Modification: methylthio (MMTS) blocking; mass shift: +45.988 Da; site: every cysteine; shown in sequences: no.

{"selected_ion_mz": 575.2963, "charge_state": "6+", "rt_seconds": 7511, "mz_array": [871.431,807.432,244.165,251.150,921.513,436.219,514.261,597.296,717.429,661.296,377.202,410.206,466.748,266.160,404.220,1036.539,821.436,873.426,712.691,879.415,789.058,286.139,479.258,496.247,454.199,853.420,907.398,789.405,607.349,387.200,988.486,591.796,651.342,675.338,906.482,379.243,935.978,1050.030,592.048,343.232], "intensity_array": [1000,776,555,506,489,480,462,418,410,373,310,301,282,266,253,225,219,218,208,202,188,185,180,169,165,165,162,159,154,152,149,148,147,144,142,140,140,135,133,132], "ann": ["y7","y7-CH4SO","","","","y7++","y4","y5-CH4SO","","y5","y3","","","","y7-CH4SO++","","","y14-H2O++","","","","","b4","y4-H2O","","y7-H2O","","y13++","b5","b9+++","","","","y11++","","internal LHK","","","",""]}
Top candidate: DLLHKPEYYGIKPEWIDHEIVPIM(ox)HTEK (fairly confident)
Modified residues: oxidation on M24 | Chemical formula: C160H240N38O45S | Error: -1.1 ppm | Intensity explained: 50% | Cleavages seen: 9 of 27 | Species: Saccharomyces cerevisiae

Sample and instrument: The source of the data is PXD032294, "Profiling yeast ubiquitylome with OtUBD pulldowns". Sample organism: Saccharomyces cerevisiae. Recorded for this sample: material: whole cell lysate, affinity pulldown eluate; medium: YPD; time: mid-exponential phase. Protease used: trypsin. Measured on Q Exactive.